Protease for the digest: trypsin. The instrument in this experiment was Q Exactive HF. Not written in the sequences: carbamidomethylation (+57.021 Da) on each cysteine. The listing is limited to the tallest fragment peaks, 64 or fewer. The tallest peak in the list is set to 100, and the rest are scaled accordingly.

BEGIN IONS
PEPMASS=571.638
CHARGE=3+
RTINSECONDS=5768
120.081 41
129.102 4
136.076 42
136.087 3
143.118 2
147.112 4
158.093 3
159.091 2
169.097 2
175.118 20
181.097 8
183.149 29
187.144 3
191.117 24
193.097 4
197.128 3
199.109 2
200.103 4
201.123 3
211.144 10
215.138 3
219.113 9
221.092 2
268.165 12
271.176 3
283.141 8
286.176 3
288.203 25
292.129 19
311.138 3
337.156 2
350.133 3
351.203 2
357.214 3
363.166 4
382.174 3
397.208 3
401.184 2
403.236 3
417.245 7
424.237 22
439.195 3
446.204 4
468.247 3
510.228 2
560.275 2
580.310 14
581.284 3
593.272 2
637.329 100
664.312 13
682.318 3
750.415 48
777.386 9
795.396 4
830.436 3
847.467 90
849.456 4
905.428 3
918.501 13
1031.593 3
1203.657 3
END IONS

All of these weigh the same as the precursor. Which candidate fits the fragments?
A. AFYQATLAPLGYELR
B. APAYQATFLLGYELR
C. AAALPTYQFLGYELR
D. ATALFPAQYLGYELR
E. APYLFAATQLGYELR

The answer is AFYQATLAPLGYELR, option A.

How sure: 99%
Marked peaks: 175.118 = y1; 288.203 = y2; 417.245 = y3; 580.310 = y4; 637.329 = y5; 750.415 = y6; 847.467 = y7; 424.237 = y7^2; 918.501 = y8; 1031.593 = y9; 219.113 = b2; 382.174 = b3; 510.228 = b4; 682.318 = b6; 795.396 = b7; 158.093 = y1-NH3; 271.176 = y2-NH3; 830.436 = y7-NH3; 664.312 = b6-H2O; 777.386 = b7-H2O; 191.117 = a2; 169.097 = int(AP); 183.149 = int(PL-CO); 187.144 = int(TL-CO); 193.097 = int(GY-CO); 197.128 = int(TL-H2O); 200.103 = int(QA); 211.144 = int(PL); 215.138 = int(TL); 221.092 = int(GY); 268.165 = int(PLG); 283.141 = int(FY-CO); 286.176 = int(ATL); 292.129 = int(YQ); 311.138 = int(FY); 350.133 = int(GYE); 357.214 = int(ATLA); 363.166 = int(YQA); 439.195 = int(FYQ); 560.275 = int(PLGYE); 120.081 = imm. F; 136.076 = imm. Y